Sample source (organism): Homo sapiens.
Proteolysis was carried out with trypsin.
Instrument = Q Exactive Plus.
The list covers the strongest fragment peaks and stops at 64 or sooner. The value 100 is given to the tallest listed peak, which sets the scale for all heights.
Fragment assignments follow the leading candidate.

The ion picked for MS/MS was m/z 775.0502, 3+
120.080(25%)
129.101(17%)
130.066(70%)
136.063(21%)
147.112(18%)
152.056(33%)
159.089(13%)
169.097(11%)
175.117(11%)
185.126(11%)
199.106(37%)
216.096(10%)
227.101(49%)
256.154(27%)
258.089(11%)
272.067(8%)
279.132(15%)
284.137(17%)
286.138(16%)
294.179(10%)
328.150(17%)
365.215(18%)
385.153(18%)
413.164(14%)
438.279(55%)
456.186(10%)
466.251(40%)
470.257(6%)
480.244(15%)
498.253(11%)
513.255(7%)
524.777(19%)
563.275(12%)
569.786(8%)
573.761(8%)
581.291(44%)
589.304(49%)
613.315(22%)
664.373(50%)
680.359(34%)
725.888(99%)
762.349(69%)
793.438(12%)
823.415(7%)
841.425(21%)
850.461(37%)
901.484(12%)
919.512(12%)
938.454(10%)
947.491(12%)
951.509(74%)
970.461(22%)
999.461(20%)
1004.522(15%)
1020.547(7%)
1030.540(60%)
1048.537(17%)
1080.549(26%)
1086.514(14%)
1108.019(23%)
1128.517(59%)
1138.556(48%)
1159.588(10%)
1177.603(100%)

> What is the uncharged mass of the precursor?
2322.129 Da, which is the difference m/z − 1.00728 multiplied by 3.

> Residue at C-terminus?
Lysine, K.

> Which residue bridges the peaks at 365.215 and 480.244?
Delta = 115.029; match: aspartate (D) (residue mass 115.027).

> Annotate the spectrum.
y1 (147.112); y2 (294.179); y3 (365.215); y4 (480.244); y5 (581.291); y6 (680.359); y7 (793.438); y8 (850.461); y9 (951.509); y10 (1080.549); y11 (1177.603); y11^2+ (589.304); b6 (762.349); b9^2+ (573.761); y1-18 (129.101); y5-18 (563.275); y11-18 (1159.588); b2-17^2+ (120.080); b4-98 (438.279); b6-98 (664.373); b9-18 (1128.517); b9-98^2+ (524.777); int TP (199.106); int PE (227.101); int PW (284.137); int TPE (328.150); int PETGL (498.253); imm(W) (159.089)

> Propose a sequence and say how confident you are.
VRLS[Phospho]PEPWTPETGLVTDAFK 99%

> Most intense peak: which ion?
Ion y11 is the peak at m/z 1177.603: the last 11 residues (PETGLVTDAFK), charge 1+.

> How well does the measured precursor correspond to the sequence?
m/z calculated: 775.0505. Resulting error: -0.4 ppm.

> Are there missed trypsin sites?
The missed-cleavage count is 1, with no cut after R2.

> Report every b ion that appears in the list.
b6 and b9.